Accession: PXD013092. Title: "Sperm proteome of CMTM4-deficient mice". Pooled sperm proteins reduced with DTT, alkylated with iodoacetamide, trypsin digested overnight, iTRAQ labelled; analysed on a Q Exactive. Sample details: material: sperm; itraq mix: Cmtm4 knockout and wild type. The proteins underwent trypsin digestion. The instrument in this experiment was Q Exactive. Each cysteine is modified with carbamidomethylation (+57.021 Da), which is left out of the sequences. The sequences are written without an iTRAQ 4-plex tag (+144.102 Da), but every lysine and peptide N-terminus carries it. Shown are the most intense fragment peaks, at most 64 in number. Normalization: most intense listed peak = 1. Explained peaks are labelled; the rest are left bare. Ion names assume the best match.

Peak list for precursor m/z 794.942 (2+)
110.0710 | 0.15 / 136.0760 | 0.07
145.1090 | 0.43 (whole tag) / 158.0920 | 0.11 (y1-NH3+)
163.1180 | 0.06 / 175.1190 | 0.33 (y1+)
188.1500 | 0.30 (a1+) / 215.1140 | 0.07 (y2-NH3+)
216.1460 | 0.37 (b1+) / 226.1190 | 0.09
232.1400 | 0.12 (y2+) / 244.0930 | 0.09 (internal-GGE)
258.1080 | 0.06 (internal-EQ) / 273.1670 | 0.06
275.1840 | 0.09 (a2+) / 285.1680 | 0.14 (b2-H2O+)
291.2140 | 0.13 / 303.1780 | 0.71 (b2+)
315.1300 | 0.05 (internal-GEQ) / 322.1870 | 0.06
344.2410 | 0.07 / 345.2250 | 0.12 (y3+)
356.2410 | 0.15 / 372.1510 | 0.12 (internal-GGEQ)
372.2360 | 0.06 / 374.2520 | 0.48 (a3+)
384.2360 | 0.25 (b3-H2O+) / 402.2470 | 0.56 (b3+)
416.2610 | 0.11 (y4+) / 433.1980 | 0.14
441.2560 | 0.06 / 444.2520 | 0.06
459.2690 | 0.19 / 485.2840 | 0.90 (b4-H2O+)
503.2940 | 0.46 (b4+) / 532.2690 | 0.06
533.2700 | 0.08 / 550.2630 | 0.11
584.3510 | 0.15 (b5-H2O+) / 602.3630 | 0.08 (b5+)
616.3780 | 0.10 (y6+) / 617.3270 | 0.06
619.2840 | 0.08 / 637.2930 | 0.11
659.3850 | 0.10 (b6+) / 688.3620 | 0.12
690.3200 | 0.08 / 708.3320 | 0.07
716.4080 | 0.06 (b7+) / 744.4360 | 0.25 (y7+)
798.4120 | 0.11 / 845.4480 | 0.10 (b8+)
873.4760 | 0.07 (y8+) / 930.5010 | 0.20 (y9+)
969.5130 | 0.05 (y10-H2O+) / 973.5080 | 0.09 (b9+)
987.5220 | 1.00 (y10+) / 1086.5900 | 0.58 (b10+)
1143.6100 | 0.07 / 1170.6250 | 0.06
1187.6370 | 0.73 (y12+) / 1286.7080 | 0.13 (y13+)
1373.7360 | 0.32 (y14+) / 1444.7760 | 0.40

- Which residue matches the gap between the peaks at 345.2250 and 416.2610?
  Spacing 71.0360 -> alanine (A), residue mass 71.0371.

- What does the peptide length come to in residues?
  Residues: 15.

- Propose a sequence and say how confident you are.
  ASVTVGGEQISAIGR
Match probability: 0.99

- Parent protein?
  D-aminoacyl-tRNA deacylase 1 (Dtd1, Q9DD18), residues 11 to 25.

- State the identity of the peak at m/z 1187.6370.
  The signal at m/z 1187.6370 corresponds to y12+, namely the last 12 residues (TVGGEQISAIGR), charge 1+.

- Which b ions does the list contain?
  b1, b2, b3, b4, b5, b6, b7, b8, b9 and b10.